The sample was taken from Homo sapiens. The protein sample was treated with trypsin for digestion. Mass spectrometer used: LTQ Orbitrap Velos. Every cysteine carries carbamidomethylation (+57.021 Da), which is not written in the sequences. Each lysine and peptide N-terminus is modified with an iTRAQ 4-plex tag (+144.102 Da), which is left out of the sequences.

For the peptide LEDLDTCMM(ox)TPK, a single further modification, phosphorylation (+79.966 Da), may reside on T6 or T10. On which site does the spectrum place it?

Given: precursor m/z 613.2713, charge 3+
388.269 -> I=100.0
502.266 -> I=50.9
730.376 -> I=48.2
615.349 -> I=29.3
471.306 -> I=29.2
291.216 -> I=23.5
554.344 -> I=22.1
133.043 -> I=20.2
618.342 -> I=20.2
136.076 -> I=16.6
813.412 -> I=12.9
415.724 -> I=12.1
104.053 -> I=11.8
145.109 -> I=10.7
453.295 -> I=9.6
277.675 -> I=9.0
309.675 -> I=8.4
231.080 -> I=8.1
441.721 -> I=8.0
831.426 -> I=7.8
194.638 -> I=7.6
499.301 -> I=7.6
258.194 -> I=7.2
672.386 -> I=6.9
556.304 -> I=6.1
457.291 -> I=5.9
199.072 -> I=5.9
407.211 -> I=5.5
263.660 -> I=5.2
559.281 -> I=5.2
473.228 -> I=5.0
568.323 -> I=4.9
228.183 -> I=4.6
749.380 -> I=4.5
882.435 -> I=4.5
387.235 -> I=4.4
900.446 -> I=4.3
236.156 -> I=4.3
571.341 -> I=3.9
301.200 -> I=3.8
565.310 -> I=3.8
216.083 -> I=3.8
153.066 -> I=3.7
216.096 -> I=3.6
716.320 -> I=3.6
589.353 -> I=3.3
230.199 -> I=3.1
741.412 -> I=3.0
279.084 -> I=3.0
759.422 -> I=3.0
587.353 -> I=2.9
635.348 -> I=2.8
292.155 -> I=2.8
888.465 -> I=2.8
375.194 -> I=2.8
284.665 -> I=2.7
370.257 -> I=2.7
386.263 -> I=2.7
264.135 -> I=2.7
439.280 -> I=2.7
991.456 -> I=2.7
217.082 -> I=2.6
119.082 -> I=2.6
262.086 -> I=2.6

Result: site T10, LEDLDTCMM(ox)T(ph)PK. The fragment evidence, y4 at 716.320, b6 at 831.426 and b7 at 991.456, agrees with T10 but not with T6.

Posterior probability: 99%
Ion assignments: 104.053 immonium M, 133.043 immonium C(cam), 145.109 whole tag, 194.638 y2^2, 199.072 int(DT-18), 217.082 int(DT), 230.199 a1, 236.156 y3-98^2, 258.194 b1, 262.086 int(TC), 279.084 int(MM(ox)), 291.216 y1, 309.675 y4-98^2, 370.257 y2-18, 375.194 y5-98^2, 387.235 b2, 388.269 y2, 471.306 y3-98, 502.266 b3, 587.353 a4, 615.349 b4, 618.342 y4-98, 716.320 y4, 730.376 b5, 749.380 y5-98, 813.412 b6-18, 831.426 b6, 991.456 b7